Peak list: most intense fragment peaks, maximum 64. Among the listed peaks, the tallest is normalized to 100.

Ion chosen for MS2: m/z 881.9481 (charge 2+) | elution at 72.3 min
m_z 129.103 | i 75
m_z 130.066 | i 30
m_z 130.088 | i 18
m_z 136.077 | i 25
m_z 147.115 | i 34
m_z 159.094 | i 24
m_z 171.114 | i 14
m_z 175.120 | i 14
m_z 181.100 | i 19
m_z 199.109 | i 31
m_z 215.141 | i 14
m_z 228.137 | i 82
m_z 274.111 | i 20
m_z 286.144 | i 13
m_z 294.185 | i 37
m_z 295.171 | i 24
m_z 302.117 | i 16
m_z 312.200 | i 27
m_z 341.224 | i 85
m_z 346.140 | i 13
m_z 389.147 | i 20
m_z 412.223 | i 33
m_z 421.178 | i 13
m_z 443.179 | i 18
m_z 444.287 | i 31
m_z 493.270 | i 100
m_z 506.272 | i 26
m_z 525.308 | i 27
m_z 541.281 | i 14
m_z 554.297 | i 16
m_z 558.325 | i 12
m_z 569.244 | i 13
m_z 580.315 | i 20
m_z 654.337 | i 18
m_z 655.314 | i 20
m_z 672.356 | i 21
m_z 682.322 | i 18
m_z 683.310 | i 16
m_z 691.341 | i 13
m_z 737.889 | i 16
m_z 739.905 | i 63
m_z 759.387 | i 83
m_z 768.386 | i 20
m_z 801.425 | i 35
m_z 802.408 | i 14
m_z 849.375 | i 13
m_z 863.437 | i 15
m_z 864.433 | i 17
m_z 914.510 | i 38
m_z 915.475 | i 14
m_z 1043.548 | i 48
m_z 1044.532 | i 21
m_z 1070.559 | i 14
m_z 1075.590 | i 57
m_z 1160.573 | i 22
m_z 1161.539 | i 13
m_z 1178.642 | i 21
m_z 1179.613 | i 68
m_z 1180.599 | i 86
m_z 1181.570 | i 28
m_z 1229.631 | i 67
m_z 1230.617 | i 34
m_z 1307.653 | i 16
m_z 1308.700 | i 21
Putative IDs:
1. FSEGLWEIENNPTVK: 99%
PTMs: none | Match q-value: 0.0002 | Protein: Hepatoma-derived growth factor (HDGF, P51858) | Protein positions: 82-96 | Measured neutral mass: 1761.882 Da | Cleavage: one end was not made by the enzyme
Peak annotations: {"y_1-H2O": 129.103, "y_1-NH3": 130.088, "y_1": 147.115, "immonium W": 159.094, "b_3-H2O": 346.140, "b_4": 421.178, "y_4": 444.287, "y_5": 558.325, "y_7": 801.425, "b_7": 849.375, "y_8": 914.510, "y_9": 1043.548, "y_10": 1229.631}

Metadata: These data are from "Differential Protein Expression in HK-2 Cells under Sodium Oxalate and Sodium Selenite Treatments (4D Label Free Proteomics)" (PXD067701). The analysed material came from Homo sapiens. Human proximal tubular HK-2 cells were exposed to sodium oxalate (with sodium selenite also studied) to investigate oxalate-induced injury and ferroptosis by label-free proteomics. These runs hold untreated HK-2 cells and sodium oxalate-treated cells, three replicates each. Sample details: strain: HK-2; material: cells. Digest: trypsin. Fragment spectra were generated by HCD and measured on Q Exactive.